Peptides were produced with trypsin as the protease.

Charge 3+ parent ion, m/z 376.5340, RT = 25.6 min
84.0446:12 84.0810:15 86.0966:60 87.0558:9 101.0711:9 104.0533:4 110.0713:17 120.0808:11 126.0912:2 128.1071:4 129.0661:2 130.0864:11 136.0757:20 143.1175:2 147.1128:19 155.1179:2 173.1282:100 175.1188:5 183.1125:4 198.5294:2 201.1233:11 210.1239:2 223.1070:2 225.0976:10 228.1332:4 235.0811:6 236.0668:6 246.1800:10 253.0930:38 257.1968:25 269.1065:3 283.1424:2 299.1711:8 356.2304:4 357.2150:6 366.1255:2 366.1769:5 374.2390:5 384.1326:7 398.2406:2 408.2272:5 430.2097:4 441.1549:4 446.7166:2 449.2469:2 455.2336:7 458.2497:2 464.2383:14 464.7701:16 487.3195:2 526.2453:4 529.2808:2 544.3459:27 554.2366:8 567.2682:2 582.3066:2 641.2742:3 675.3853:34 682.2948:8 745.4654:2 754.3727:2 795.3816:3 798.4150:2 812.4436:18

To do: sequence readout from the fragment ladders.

At charge 3+, a precursor m/z of 376.5340 gives a neutral mass of 1126.580 Da.

Stepping through the y ions from the C-terminus, beginning from water plus a proton (19.018):
y1 147.1128: +128.0950 = K
y2 246.1800: +99.0672 = V
y3 374.2390: +128.0590 = Q
y4 487.3195: +113.0805 = L/I
y5 544.3459: +57.0264 = G
y6 675.3853: +131.0394 = M
y7 812.4436: +137.0583 = H
From the final y ion to the full peptide (MH+): 315.14 = a stretch of undetermined residues

We read the b series from the N-terminus, starting from a proton (1.007):
b2 201.1233: +200.1160 = a gap, perhaps L/I + S, or T + V
b ion 641.2742: +440.1509 = a stretch of undetermined residues

From b 201.1233, y 812.4436 and the neutral mass: 115.03 = D

Together the steps give (200.1160 Da)DHMGLQVK, with each open stretch written as its mass. L = Leu or Ile.

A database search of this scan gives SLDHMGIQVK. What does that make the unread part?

- SL: calculated 200.116, observed 200.1160
Calculated mass 1126.580 Da; observed 1126.580 Da.

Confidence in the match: 0.99
Fragment assignments:
147.11  y1
246.18  y2
374.24  y3
487.32  y4
544.35  y5
675.39  y6
812.44  y7
464.24  y8++
201.12  b2
641.27  b6
130.09  y1-NH3
356.23  y3-H2O
357.22  y3-NH3
455.23  y8-H2O++
183.11  b2-H2O
173.13  a2
225.10  DH-CO internal
228.13  QV internal
253.09  DH internal
269.11  HM internal
299.17  GIQ internal
366.18  LDH internal
384.13  DHM internal
398.24  GIQV internal
430.21  MGIQ internal
441.15  DHMG internal
84.04  imm. Q-NH3
84.08  imm. K-NH3
86.10  imm. L/I
101.07  imm. Q
104.05  imm. M
110.07  imm. H